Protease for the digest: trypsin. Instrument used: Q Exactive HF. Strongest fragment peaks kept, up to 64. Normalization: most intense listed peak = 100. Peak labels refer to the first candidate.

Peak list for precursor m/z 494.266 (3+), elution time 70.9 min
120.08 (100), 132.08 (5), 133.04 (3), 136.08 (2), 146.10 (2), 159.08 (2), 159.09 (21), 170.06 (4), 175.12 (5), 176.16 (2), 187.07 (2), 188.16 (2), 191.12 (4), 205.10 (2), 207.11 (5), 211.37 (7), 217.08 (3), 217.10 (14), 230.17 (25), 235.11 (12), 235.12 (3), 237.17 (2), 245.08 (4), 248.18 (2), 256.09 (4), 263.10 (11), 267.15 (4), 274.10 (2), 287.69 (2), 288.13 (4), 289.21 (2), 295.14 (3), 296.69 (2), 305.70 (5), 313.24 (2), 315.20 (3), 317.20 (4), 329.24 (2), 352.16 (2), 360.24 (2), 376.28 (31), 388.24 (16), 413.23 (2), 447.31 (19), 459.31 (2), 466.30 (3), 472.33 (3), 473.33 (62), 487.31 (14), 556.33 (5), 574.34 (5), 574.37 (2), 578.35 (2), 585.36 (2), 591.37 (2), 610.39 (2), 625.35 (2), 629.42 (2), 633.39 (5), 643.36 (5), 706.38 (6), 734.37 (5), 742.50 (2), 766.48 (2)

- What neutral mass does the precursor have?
  Neutral mass = 3 × (m/z − 1.00728) = 1479.776 Da.

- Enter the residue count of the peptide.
  11 amino acid residues.

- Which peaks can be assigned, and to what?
  y1 +K(+229.16) 376.28; y2 +P 473.33; y2++ 237.17; y3 +H 610.39; y3++ 305.70; y5 +GV 766.48; b2 +FD 263.10; a2 235.11; int(AS) 159.08; int(DA) 187.07; int(FG) 205.10; int(HP) 235.12; int(DAS-H2O) 256.09; int(FF-CO) 267.15; int(DAS) 274.10; int(FF) 295.14; int(FFG) 352.16; immonium F 120.08; cleaved tag 230.17

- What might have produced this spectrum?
  FDASFFGVHPK(+229.16)
Confidence: probable
Also possible: none close

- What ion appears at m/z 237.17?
  At m/z 237.17 the ion is y2++, which denotes the last 2 residues (PK), charge 2+.

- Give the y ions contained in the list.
  y1, y2, y3 and y5.

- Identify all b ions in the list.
  b2.